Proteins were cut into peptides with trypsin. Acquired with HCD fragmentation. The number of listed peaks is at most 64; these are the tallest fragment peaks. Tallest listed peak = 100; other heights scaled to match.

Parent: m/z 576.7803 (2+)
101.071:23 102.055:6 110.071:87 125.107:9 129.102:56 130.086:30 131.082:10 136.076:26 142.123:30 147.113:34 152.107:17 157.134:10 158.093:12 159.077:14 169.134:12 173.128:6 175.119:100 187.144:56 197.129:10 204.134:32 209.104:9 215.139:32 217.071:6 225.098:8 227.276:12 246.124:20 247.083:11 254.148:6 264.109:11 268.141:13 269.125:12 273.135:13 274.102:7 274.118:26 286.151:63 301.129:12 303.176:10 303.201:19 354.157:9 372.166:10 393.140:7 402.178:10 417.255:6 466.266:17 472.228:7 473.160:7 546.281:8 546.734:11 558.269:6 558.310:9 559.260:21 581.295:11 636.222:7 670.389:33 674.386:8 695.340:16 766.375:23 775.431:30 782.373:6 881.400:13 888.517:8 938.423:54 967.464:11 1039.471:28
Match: LTGDANDYVGK, 99%
Chemical formula: C49H77N13O19 | Calculated mass: 1151.5459 Da | Bond coverage: 10 of 10 | Observed mass: 1151.546 Da | Specificity: one end was not made by the enzyme | Residues the ladder does not order: none
Fragment matches: y1-H2O = 129.10 | a2 = 187.14 | y9 = 938.42 | y1 = 147.11 | b2 = 215.14 | y2 = 204.13 | y1-NH3 = 130.09 | y10 = 1039.47 | Imm-Y = 136.08 | y7 = 766.38 | y3 = 303.20 | y4 = 466.27 | y6 = 695.34 | y8 = 881.40 | y5 = 581.30 | b2-H2O = 197.13 | internal-NDY = 393.14 | internal-TGD = 274.10 | b3-H2O = 254.15